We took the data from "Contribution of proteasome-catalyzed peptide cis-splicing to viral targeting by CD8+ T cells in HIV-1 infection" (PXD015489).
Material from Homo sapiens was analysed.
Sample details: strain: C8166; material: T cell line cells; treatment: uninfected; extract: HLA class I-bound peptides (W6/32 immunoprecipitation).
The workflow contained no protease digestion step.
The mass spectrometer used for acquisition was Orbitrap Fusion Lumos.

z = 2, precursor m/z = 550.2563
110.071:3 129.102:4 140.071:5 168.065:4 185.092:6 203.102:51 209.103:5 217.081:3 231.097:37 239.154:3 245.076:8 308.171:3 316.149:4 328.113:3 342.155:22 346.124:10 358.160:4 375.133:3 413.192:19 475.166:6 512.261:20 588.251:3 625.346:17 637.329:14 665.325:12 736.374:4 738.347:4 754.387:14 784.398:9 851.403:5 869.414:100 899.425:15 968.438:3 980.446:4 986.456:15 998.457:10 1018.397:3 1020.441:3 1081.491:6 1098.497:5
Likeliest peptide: TEDELVAHW
Probability: 0.99
Formula: C49H70N12O17 | Mass error: -0.1 ppm | Bonds covered: 7 of 8 | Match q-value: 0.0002 | Source protein: Nesprin-3 (SYNE3, Q6ZMZ3) | Position in protein: 367-375 | Protein's organism: Homo sapiens | Measured neutral mass: 1098.498 Da
Fragment annotation: 110.07 imm. H; 203.10 a2; 209.10 internal-AH; 217.08 internal-ED-CO; 231.10 b2; 245.08 internal-ED; 308.17 internal-VAH; 328.11 b3-H2O; 342.16 y2; 346.12 b3; 358.16 internal-DEL; 413.19 y3; 475.17 b4; 512.26 y4; 588.25 b5; 625.35 y5; 736.37 y6-H2O; 754.39 y6; 851.40 y7-H2O; 869.41 y7; 980.45 y8-H2O; 998.46 y8
Probable co-eluting peptide: LSDFGLERY (2+), giving 316.15 b3; 637.33 y5; 784.40 y6; 899.43 y7; 986.46 y8